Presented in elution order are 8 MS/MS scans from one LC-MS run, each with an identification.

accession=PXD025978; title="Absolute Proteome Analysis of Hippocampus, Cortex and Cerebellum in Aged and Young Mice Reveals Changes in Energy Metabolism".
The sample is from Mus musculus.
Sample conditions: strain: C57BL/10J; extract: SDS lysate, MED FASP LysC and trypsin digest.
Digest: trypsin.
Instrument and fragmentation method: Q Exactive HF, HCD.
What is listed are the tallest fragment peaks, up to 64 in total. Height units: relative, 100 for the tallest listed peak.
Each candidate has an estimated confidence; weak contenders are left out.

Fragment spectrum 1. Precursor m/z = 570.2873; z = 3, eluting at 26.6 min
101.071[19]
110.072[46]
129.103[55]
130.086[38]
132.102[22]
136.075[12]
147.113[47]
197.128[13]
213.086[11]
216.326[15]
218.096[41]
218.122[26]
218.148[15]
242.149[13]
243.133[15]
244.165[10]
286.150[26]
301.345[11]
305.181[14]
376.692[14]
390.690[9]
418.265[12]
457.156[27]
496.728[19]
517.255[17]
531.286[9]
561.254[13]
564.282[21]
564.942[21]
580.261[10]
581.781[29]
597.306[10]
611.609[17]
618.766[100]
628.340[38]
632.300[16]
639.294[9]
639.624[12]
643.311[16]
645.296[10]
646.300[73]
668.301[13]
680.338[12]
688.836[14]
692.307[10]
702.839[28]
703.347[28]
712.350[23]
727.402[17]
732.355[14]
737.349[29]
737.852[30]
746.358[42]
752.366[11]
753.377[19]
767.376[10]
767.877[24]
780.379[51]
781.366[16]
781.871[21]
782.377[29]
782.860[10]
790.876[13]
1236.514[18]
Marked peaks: y1 147.113, y2 218.148, y3 305.181, y4 418.265, y12(2+) 712.350, b2 286.150, b8(2+) 517.255, b9(2+) 581.781, b10(2+) 646.300, b11(2+) 702.839, b12(2+) 746.358, b13(2+) 781.871, y1-H2O 129.103, y1-NH3 130.086, y12-H2O(2+) 703.347, y13-H2O(2+) 767.877, b12-H2O(2+) 737.349, b12-NH3(2+) 737.852, parent-H2O(3+) 564.282, immonium Y 136.075, b13(2+) isotope 782.377
Candidate peptides:
1. REPRTYTEEELSAK, probability 99%

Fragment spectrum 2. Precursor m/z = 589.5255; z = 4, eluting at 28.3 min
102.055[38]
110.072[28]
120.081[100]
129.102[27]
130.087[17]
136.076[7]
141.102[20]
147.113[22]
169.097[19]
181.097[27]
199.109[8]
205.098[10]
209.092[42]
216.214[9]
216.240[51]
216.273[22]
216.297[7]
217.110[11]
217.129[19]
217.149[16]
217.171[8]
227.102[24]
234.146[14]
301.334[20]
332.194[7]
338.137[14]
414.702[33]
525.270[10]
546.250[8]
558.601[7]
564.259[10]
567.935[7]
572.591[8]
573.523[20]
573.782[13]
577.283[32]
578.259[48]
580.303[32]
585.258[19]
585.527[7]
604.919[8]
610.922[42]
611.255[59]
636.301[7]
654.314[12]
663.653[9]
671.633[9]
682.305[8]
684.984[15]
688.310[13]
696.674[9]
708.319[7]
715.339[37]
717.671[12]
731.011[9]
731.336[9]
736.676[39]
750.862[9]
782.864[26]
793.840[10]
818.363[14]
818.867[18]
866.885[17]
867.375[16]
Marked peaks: y1 147.113, y2 234.146, y4 525.270, y5 654.314, y18(3+) 717.671, y19(3+) 736.676, b2 205.098, b14(2+) 782.864, b15(3+) 567.935, y1-H2O 129.102, y1-NH3 130.087, y5-H2O 636.301, immonium E 102.055, immonium H 110.072, immonium F 120.081, immonium Y 136.076
Candidate peptides:
1. FGVEQDRM[Oxidation]DRSAVGHEYQSK, probability 90%

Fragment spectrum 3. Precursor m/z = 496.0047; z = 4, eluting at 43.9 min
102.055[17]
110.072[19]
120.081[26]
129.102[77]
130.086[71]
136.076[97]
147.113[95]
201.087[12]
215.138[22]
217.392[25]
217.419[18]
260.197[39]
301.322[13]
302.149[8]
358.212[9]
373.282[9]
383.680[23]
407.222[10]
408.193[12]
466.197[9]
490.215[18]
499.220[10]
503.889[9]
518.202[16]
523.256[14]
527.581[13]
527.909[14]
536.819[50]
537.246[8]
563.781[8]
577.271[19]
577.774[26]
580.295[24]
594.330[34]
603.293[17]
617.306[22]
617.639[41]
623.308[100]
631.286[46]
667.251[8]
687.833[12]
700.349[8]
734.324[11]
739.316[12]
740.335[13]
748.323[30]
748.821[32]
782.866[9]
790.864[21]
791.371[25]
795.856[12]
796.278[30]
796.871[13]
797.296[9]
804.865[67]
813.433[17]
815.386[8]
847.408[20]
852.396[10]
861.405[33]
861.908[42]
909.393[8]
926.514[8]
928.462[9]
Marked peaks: y1 147.113, y2 260.197, y3 373.282, y9(2+) 536.819, y9(3+) 358.212, y10(2+) 594.330, y14(3+) 580.295, y15(3+) 623.308, b5 631.286, b12(3+) 503.889, b13(2+) 804.865, b14(2+) 861.405, y1-H2O 129.102, y1-NH3 130.086, b13-H2O(2+) 795.856, b14-H2O(2+) 852.396, a2 215.138, a5 603.293, internal ERCE 518.202, immonium E 102.055, immonium H 110.072, immonium Y 136.076, b14(2+) isotope 861.908
Candidate peptides:
1. IERCEYDGSHRYVILK, probability 99%

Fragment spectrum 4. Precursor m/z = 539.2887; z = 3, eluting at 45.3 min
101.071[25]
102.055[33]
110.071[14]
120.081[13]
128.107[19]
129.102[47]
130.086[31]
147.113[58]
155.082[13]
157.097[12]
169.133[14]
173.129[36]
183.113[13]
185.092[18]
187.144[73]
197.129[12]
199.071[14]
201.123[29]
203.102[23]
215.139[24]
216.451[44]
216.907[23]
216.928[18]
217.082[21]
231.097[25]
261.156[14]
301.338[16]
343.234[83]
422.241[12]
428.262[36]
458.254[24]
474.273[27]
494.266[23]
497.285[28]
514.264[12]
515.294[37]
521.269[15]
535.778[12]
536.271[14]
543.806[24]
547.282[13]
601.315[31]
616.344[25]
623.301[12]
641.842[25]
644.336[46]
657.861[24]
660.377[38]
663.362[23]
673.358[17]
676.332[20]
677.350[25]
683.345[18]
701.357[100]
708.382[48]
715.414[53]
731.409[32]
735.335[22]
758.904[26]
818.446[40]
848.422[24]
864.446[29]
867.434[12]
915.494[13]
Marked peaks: y1 147.113, y3 343.234, y4 474.273, y6 660.377, y7 731.409, y8 818.446, y9 915.494, y9(2+) 458.254, b4 428.262, b5 515.294, b6 644.336, b7 701.357, y1-H2O 129.102, y1-NH3 130.086, b5-H2O 497.285, b7-H2O 683.345, b9-H2O 867.434, a6 616.344, immonium E 102.055
Candidate peptides:
1. RATVSEGPSASVMPVK, probability 99%

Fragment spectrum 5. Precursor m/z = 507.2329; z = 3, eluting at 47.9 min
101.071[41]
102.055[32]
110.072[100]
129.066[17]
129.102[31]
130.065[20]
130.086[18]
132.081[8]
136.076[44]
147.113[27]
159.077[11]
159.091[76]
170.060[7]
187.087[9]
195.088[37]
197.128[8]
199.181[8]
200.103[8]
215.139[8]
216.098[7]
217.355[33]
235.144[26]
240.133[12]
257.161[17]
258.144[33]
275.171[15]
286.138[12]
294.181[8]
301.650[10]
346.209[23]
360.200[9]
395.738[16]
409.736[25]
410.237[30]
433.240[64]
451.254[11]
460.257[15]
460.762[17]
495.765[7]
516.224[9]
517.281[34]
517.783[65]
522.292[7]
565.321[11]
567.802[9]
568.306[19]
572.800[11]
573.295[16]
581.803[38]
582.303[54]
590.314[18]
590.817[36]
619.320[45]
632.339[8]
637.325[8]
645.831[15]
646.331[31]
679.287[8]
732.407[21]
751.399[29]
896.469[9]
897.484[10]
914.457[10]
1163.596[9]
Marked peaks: y1 147.113, y4 516.224, y5 679.287, b3 286.138, y1-H2O 129.102, y1-NH3 130.086, a3 258.144, immonium E 102.055, immonium H 110.072, immonium Y 136.076
Candidate peptides:
1. GDLLEGANAYHCEK, probability 90%
Likely also present: HGTLRPGVTNEQLWSAQK [z=4] - b2 195.088, y2 275.171, y3 346.209, y4 433.240, b5 565.321, y5 619.320, y6 732.407

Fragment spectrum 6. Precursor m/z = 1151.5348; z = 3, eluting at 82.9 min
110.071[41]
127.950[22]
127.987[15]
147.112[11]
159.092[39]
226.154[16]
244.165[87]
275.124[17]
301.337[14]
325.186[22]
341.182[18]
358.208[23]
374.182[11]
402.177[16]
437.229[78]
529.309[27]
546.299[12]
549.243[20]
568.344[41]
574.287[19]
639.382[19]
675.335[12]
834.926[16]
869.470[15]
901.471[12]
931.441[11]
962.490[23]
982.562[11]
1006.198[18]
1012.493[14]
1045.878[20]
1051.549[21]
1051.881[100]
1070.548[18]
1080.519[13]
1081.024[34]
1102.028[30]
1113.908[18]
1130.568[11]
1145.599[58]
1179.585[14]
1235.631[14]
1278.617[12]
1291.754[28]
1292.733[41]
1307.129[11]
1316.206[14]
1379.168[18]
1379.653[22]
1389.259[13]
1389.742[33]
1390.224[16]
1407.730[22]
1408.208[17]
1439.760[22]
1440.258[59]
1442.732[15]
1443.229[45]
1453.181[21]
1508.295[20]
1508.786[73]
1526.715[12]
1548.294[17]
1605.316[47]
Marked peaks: y1 147.112, y4 529.309, y8 901.471, y11 1130.568, y22(2+) 1102.028, y25(2+) 1278.617, y26(2+) 1307.129, y28(2+) 1379.168, b4 402.177, b5 549.243, y10-NH3 1012.493, a4 374.182, immonium W 159.092
Candidate peptides:
1. SGAWFFGSGPQQPSQDGTLSDTATGAGSEVPREK, probability 90%
Likely also present: IWHHTFYNELRVAPEEHPVLLTEAPLNPK [z=3] - y2 244.165, y3 358.208, b3 437.229, y5 568.344, b4 574.287, y6 639.382, b5 675.335, y8 869.470, y9 982.562, y12 1291.754

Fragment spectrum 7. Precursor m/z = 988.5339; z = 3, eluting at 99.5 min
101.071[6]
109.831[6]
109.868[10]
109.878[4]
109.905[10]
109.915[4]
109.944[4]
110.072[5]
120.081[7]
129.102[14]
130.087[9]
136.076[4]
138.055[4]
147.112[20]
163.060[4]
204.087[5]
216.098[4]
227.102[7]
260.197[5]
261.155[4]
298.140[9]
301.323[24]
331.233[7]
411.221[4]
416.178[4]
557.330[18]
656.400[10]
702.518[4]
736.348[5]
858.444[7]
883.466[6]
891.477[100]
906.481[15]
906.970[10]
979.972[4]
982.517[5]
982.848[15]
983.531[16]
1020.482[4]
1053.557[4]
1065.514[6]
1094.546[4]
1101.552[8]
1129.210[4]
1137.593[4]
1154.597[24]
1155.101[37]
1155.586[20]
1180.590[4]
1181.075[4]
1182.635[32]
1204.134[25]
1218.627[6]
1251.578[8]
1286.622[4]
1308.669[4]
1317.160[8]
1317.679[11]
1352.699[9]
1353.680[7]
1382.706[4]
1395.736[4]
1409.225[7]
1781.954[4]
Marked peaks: y1 147.112, y2 260.197, y3 331.233, y5 557.330, y6 656.400, y8 858.444, y12 1182.635, b2 216.098, b4 416.178, b16 1781.954, b16(2+) 891.477, b20(2+) 1053.557, b22(2+) 1154.597, b23(2+) 1204.134, b25(2+) 1317.160, b26(2+) 1352.699, b27(2+) 1409.225, y1-H2O 129.102, y1-NH3 130.087, b25-NH3(2+) 1308.669, parent-H2O(3+) 982.517, parent-NH3(3+) 982.848, internal PE 227.102, internal PEA 298.140, internal PEAI 411.221, b22(2+) isotope 1155.101
Candidate peptides:
1. NTEAIGNEVTRLVRLDPGAVSDVPEAIK, probability 90%

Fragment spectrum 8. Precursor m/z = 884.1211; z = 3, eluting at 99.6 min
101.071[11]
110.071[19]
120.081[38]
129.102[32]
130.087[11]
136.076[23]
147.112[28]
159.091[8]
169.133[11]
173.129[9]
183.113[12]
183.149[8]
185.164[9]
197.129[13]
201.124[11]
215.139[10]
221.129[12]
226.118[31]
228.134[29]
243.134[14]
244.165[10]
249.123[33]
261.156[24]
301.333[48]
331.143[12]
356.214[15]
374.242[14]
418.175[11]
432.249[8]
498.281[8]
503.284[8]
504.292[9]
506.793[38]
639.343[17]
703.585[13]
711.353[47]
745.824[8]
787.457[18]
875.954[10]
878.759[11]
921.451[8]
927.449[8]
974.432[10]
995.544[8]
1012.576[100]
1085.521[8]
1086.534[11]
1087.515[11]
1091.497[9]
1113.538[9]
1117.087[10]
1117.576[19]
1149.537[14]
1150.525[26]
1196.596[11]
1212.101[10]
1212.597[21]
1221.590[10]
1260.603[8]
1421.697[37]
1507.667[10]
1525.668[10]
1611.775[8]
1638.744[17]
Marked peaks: y1 147.112, y2 261.156, y3 374.242, y4(2+) 244.165, y7 787.457, y9 1012.576, y9(2+) 506.793, y20(2+) 1117.087, y22(2+) 1212.101, b2 228.134, b3 331.143, b4 418.175, b14 1525.668, b15 1638.744, y1-H2O 129.102, y1-NH3 130.087, y9-NH3 995.544, y9-NH3(2+) 498.281, y23-NH3(2+) 1260.603, b14-H2O 1507.667, internal PQTQAL 639.343, immonium Q 101.071, immonium F 120.081, y22(2+) isotope 1212.597
Candidate peptides:
1. LNCSPDSFRCTLTSIPQTQALLNK, probability 90%